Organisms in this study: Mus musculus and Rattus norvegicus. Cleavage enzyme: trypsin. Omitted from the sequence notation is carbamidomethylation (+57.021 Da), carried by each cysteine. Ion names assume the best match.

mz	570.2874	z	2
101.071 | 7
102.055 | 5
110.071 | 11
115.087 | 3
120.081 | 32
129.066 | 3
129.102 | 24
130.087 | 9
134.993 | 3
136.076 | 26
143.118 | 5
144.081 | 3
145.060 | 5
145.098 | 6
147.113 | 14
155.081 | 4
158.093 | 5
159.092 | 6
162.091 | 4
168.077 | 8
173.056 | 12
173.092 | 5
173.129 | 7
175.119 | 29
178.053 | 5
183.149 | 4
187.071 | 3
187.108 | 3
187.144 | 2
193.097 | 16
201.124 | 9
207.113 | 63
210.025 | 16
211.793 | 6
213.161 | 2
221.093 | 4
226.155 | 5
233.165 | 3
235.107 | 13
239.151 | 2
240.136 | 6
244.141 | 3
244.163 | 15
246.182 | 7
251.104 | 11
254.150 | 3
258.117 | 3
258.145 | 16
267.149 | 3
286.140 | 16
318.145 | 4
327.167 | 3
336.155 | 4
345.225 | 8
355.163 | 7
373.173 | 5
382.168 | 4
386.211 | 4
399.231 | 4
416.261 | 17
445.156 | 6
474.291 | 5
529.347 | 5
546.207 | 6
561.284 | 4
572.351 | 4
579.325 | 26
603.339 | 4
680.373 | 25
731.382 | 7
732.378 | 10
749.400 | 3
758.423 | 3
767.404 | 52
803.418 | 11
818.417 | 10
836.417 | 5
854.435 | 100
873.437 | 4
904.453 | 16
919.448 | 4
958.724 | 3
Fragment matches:
101.071  internal-AG-CO
129.066  internal-AG
136.076  immonium Y
145.060  a2
158.093  y1-NH3
173.056  b2
173.129  internal-LS-CO
175.119  y1
201.124  internal-LS
207.113  internal-YA-CO
235.107  internal-YA
258.145  a3
286.140  b3
318.145  internal-TYA-H2O
336.155  internal-TYA
345.225  y3
355.163  b4-H2O
373.173  b4
416.261  y4
561.284  precursor-H2O²⁺
579.325  y5
680.373  y6
749.400  y7-H2O
767.404  y7
854.435  y8
Peptide: N(deam)GLSSTYAGIR
Match confidence: 99%
Other contenders: none found
PTMs: deamidation on N1 | Molecular formula: C48H78N14O18 | Calculated monoisotopic mass: 1138.5619 Da | Explained intensity: 55% | Cleavages seen: 8 of 10 | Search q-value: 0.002